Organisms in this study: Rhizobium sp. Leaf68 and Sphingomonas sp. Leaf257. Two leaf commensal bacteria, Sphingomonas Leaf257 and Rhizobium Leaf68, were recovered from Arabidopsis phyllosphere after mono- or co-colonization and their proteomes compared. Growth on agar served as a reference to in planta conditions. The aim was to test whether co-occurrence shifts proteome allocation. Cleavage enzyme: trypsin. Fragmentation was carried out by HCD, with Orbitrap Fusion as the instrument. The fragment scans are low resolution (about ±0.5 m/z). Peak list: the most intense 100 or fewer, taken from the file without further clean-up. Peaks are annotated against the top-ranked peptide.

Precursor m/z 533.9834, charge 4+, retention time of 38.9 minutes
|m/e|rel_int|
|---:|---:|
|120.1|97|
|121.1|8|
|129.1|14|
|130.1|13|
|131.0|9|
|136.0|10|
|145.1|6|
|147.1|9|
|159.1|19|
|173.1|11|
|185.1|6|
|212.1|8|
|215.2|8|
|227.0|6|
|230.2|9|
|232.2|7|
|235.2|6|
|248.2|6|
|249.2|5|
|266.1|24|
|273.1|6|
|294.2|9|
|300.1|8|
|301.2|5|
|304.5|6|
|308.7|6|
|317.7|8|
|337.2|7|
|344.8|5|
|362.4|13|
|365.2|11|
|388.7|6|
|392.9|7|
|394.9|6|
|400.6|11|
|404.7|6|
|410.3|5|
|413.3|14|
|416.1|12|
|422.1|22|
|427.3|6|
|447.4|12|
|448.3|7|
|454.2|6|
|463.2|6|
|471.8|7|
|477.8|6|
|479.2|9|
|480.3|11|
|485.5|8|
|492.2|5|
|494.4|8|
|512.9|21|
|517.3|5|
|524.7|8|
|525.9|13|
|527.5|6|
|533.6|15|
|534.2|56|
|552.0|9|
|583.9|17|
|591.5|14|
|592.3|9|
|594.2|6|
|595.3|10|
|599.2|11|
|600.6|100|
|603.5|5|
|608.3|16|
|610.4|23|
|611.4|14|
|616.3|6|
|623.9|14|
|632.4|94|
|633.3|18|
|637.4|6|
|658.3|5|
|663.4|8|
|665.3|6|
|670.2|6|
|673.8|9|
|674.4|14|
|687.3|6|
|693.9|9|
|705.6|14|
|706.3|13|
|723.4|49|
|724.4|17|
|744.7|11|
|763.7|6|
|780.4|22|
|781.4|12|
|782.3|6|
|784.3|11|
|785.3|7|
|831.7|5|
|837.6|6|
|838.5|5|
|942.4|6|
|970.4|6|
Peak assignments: 147.1 = y1 +K, 294.2 = y2 +M(+15.99), 480.3 = y3 +W, 594.2 = y4 +N, 665.3 = y5 +A, 780.4 = y6 +D, 583.9 = y9^2 +DRD, 632.4 = y10^2 +P, 129.1 = b2 +GA, 266.1 = b3 +H, 365.2 = b4 +V, 479.2 = b5 +N, 608.3 = b6 +E, 723.4 = b7 +D, 362.4 = b7^2, 463.2 = y3-NH3, 248.2 = b3-H2O, 706.3 = b7-NH3 or y11^2, 120.1 = Imm-F, 159.1 = Imm-W, 724.4 = b7+i, 781.4 = y6+i
Interpretation: GAHVNEDFPDRDDANWM(+15.99)K
Certainty: 99%
Modified residues: oxidation on M17; Precursor error: +1.3 ppm; Matched intensity: 37%; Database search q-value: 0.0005; Order not shown by the fragments: G1-A2, D10-D12